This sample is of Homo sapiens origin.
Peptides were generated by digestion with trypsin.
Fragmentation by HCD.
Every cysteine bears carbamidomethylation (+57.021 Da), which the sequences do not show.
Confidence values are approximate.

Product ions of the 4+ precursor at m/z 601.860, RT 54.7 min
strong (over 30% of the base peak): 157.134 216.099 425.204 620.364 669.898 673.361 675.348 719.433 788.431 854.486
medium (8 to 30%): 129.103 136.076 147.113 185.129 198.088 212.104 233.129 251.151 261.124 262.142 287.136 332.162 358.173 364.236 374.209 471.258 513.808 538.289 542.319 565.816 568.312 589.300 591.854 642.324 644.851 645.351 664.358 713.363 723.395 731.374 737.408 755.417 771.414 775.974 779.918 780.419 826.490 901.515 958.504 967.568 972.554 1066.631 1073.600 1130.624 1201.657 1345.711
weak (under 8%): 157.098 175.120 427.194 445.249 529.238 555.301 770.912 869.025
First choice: LRNNGISVLVVGVGPVLSEGLRR (99%)
Intensity explained: 36%; Source protein: von Willebrand factor A domain-containing protein 2 (VWA2, Q5GFL6); Residues: 655-677; Species: Homo sapiens; Measured neutral mass: 2403.411 Da; Residues the ladder does not order: L1-G5, P15-R22
Annotated peaks:
ion	m/z
y1	175.120
y9++	513.808
y10++	542.319
y11++	591.854
y12++	620.364
y13++	669.898
y14++	719.433
y15++	775.974
y17++	869.025
b5	555.301
b7	755.417
b8	854.486
b9	967.568
b10	1066.631
b7-H2O	737.408
b20-NH3++	972.554
a8	826.490